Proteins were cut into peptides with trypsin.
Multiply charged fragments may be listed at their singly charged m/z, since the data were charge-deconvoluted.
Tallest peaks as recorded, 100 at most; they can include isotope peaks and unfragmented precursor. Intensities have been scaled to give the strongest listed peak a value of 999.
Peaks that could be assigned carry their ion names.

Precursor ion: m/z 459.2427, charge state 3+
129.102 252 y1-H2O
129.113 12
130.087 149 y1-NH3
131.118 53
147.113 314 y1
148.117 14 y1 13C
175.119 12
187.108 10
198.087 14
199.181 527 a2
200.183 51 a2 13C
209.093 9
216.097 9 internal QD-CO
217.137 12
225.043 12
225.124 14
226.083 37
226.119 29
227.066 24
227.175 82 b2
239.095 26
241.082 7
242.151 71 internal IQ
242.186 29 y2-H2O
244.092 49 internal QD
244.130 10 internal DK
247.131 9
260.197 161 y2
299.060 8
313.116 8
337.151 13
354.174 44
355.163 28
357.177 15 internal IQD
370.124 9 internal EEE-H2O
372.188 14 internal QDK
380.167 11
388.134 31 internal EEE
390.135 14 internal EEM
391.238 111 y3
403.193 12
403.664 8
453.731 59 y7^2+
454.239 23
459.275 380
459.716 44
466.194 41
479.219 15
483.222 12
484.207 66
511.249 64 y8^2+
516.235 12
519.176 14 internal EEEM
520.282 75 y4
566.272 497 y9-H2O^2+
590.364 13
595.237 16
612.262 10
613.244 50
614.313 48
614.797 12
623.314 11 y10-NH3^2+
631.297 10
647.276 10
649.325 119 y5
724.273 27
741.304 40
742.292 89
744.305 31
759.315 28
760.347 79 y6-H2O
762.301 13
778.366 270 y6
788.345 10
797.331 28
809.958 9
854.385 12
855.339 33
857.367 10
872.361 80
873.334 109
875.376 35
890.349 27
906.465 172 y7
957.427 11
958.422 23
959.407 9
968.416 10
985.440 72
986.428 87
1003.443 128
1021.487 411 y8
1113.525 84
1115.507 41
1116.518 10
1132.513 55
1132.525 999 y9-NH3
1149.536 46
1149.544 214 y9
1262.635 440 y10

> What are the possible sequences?
#1 IIQDKEEEMLK	99%

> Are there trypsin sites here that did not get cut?
Number missed: 1, directly after K5.

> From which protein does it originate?
Adenylyltransferase and sulfurtransferase MOCS3 isoform X1 (LOC113508935, A0A7E5X5B7, Trichoplusia ni), residues 20 to 30.

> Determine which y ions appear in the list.
y1, y2, y3, y4, y5, y6, y7, y8, y9 and y10.

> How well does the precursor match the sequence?
Error -0.1 ppm vs. calculated m/z 459.2428.